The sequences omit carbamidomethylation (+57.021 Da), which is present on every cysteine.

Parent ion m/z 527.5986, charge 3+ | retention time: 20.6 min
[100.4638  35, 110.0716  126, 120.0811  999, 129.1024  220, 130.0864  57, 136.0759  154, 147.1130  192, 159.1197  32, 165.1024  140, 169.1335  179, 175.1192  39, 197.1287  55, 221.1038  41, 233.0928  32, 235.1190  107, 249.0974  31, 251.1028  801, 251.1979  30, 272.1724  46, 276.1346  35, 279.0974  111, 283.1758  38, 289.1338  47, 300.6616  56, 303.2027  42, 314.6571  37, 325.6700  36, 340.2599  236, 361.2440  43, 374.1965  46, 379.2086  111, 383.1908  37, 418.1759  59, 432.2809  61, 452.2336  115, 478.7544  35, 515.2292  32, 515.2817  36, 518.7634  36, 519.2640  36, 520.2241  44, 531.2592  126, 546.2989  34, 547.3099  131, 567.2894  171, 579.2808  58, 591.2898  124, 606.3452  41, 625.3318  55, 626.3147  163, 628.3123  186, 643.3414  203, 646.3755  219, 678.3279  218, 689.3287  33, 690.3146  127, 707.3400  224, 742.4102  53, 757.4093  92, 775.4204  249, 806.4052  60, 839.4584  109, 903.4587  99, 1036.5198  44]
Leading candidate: CKELFPVQM[Oxidation]EGVK
Estimated confidence: very high
Close rivals: none
Monoisotopic mass: 1579.7738 Da; Precursor error: +0.1 ppm; Share of listed intensity explained: 41%; Cleavages seen: 9 of 12; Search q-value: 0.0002; Protein match: Mitochondrial import receptor subunit TOM40 homolog (Tomm40, Q9QYA2); Precursor neutral mass: 1579.774 Da
Ions assigned:
- 120.0811: Imm-F
- 129.1024: y1-H2O
- 130.0864: y1-NH3
- 147.1130: y1
- 289.1338: b2
- 303.2027: y3
- 418.1759: b3
- 452.2336: y8(2+)
- 515.2817: y5-CH4SO
- 531.2592: b4
- 579.2808: y5
- 643.3414: y6-CH4SO
- 678.3279: b5
- 689.3287: y6-H2O
- 690.3146: y6-NH3
- 707.3400: y6
- 742.4102: y7-CH4SO
- 806.4052: y7
- 839.4584: y8-CH4SO
- 903.4587: y8

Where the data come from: Material from Mus musculus was analysed. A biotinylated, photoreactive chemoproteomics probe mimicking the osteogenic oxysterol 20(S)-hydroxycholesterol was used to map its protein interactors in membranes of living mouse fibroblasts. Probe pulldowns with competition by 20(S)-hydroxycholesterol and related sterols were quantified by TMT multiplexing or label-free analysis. Sample conditions: strain: NIH3T3; material: cell lysate; extract: biotinylated 20(S)-hydroxycholesterol probe pulldown. Proteins were proteolysed with trypsin. Peptides were fragmented with HCD.